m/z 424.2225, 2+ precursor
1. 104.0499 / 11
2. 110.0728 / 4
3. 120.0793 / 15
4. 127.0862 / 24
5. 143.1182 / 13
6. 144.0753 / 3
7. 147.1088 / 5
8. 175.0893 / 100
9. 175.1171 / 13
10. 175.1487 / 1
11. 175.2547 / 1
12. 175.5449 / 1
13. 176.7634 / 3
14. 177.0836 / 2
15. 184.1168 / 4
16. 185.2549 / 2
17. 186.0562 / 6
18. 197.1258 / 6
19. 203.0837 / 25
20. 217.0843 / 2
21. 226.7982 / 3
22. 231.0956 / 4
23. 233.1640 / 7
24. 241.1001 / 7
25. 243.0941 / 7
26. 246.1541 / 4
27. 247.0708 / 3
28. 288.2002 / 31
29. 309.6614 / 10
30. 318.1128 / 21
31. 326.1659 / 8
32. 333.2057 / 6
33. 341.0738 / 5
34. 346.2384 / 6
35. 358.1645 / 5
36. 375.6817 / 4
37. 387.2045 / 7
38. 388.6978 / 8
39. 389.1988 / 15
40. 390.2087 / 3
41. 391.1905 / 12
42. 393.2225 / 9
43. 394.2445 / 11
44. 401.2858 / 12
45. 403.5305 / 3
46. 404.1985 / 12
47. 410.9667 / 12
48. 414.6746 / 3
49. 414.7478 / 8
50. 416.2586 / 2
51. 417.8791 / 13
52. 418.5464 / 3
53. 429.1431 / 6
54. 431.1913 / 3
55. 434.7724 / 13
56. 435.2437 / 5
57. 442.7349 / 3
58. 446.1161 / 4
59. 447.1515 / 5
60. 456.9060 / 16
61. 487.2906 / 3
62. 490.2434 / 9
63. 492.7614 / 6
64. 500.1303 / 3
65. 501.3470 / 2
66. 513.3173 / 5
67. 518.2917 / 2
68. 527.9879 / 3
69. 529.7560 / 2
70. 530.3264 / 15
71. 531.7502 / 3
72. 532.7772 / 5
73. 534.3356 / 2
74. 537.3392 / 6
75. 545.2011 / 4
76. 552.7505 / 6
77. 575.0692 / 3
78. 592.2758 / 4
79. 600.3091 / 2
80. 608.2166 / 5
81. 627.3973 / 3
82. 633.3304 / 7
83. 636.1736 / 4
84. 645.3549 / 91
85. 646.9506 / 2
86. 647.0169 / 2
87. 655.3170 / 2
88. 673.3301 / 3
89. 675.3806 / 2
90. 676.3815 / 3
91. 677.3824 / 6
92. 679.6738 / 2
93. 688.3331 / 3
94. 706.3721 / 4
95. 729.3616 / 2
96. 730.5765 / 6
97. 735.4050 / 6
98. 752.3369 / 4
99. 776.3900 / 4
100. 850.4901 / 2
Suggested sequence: AMDELLR, 99%
Modified residues: none; Molecular formula: C35H62N10O12S; Calculated monoisotopic mass: 846.4269 Da; Precursor mass error: +4.1 ppm; Matched intensity: 44%; Bond coverage: 6 of 6; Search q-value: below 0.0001; Neutral mass: 846.430 Da
Matched peaks:
104.0499 → immonium M
175.0893 → a2
175.1171 → y1
203.0837 → b2
247.0708 → internal-MD
288.2002 → y2
318.1128 → b3
388.6978 → y6^2
401.2858 → y3
429.1431 → b4-H2O
447.1515 → b4
530.3264 → y4
645.3549 → y5
655.3170 → b6-H2O
673.3301 → b6
776.3900 → y6

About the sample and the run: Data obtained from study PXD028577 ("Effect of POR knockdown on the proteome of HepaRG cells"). Sample origin: Homo sapiens. Sample conditions: strain: HepaRG; material: differentiated HepaRG cells. Protein cleavage by trypsin. Acquired on 6550 iFunnel Q-TOF LC/MS.